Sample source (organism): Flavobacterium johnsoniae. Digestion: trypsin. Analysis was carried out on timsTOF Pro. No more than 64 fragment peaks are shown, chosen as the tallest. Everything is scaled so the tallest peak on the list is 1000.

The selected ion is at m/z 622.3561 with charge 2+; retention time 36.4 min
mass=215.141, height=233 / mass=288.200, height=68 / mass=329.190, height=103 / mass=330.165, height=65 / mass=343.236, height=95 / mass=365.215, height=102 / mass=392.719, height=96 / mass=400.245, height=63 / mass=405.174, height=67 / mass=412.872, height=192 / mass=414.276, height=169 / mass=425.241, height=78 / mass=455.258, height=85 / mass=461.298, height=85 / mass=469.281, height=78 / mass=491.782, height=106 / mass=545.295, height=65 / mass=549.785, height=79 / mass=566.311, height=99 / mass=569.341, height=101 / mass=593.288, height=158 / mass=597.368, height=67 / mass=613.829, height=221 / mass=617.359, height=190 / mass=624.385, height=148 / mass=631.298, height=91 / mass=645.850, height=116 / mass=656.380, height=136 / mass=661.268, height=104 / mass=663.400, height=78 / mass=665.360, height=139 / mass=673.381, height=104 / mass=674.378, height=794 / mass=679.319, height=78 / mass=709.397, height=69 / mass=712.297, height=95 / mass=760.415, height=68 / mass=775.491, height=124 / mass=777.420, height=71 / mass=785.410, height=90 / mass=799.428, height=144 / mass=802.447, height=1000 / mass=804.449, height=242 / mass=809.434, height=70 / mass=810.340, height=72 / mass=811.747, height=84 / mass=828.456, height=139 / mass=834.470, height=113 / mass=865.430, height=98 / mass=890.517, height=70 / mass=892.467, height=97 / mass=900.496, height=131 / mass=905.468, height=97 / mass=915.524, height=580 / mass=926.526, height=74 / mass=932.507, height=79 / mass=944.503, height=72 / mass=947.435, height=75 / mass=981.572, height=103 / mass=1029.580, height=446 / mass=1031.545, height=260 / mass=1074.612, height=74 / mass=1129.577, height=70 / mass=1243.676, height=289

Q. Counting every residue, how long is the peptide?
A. Peptide length = 11 residues.

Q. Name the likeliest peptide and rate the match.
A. ITNLQSAIDLR (99%)

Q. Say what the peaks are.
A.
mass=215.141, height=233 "b2" / mass=288.200, height=68 "y2" / mass=329.190, height=103 "?" / mass=330.165, height=65 "?" / mass=343.236, height=95 "?" / mass=365.215, height=102 "?" / mass=392.719, height=96 "y7-18(2+)" / mass=400.245, height=63 "?" / mass=405.174, height=67 "?" / mass=412.872, height=192 "?" / mass=414.276, height=169 "?" / mass=425.241, height=78 "b4-17" / mass=455.258, height=85 "?" / mass=461.298, height=85 "?" / mass=469.281, height=78 "?" / mass=491.782, height=106 "?" / mass=545.295, height=65 "?" / mass=549.785, height=79 "?" / mass=566.311, height=99 "?" / mass=569.341, height=101 "y5-18" / mass=593.288, height=158 "?" / mass=597.368, height=67 "?" / mass=613.829, height=221 "precursor-17(2+)" / mass=617.359, height=190 "?" / mass=624.385, height=148 "?" / mass=631.298, height=91 "?" / mass=645.850, height=116 "?" / mass=656.380, height=136 "y6-18" / mass=661.268, height=104 "?" / mass=663.400, height=78 "?" / mass=665.360, height=139 "?" / mass=673.381, height=104 "?" / mass=674.378, height=794 "y6" / mass=679.319, height=78 "?" / mass=709.397, height=69 "?" / mass=712.297, height=95 "?" / mass=760.415, height=68 "?" / mass=775.491, height=124 "?" / mass=777.420, height=71 "?" / mass=785.410, height=90 "y7-17" / mass=799.428, height=144 "?" / mass=802.447, height=1000 "y7" / mass=804.449, height=242 "?" / mass=809.434, height=70 "?" / mass=810.340, height=72 "?" / mass=811.747, height=84 "?" / mass=828.456, height=139 "?" / mass=834.470, height=113 "?" / mass=865.430, height=98 "?" / mass=890.517, height=70 "?" / mass=892.467, height=97 "?" / mass=900.496, height=131 "?" / mass=905.468, height=97 "?" / mass=915.524, height=580 "y8" / mass=926.526, height=74 "?" / mass=932.507, height=79 "?" / mass=944.503, height=72 "?" / mass=947.435, height=75 "?" / mass=981.572, height=103 "?" / mass=1029.580, height=446 "y9" / mass=1031.545, height=260 "?" / mass=1074.612, height=74 "?" / mass=1129.577, height=70 "?" / mass=1243.676, height=289 "?"

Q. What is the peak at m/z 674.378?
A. m/z 674.378: y6, the last 6 residues (SAIDLR), charge 1+.

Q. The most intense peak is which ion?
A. Peak at m/z 802.447, assigned y7: the last 7 residues (QSAIDLR), charge 1+.